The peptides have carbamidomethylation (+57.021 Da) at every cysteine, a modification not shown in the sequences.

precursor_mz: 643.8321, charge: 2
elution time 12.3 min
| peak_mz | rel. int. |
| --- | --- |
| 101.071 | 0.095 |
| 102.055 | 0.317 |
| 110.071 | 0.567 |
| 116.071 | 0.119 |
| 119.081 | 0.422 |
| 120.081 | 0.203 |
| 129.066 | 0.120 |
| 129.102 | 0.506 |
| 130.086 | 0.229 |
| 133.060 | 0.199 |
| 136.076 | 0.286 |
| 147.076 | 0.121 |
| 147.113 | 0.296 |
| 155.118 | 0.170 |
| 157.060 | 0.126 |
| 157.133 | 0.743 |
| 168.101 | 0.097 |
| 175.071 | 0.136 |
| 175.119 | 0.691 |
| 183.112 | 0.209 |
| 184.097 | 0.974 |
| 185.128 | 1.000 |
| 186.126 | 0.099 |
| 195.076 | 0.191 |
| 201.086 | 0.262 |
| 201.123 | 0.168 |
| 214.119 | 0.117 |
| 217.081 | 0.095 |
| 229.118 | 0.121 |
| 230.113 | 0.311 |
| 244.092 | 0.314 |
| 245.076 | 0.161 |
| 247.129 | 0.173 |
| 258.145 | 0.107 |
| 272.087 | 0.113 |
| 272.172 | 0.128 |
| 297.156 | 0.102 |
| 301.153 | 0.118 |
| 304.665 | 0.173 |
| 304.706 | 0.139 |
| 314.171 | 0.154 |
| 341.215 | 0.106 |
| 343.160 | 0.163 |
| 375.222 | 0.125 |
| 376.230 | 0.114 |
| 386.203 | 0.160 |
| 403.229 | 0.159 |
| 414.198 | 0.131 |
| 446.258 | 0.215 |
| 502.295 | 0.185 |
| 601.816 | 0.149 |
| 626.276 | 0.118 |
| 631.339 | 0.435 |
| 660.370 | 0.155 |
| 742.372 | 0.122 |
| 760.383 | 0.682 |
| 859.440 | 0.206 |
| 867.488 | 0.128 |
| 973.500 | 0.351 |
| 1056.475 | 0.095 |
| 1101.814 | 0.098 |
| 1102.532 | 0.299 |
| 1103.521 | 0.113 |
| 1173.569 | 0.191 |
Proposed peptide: IAENVEEVK(+100.02)R [confident]
PTMs: succinylation on K9
Molecular formula: C54H91N15O21
Theoretical neutral mass: 1285.6514 Da
Precursor mass error: -1.4 ppm
Matched intensity: 39%
Cleavages seen: 9 of 9
Protein match: Syntaxin-1A (Stx1a, O35526)
Protein positions: 47-56
Taxon: Mus musculus
Measured neutral mass: 1285.650 Da
Order not shown by the fragments: none
Interpreted peaks:
185.128  b2
157.133  a2
175.119  y1
760.383  y5
631.339  y4
973.500  y7
102.055  Imm-E
1102.532  y8
859.440  y6
1173.569  y9
502.295  y3
343.160  internal-ENV
386.203  y2-17
403.229  y2
314.171  b3
414.198  internal-AENV
742.372  y5-18

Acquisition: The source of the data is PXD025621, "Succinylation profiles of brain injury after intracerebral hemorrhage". Taxon: Mus musculus. The proteins were cleaved with trypsin. These are HCD spectra acquired on Q Exactive HF.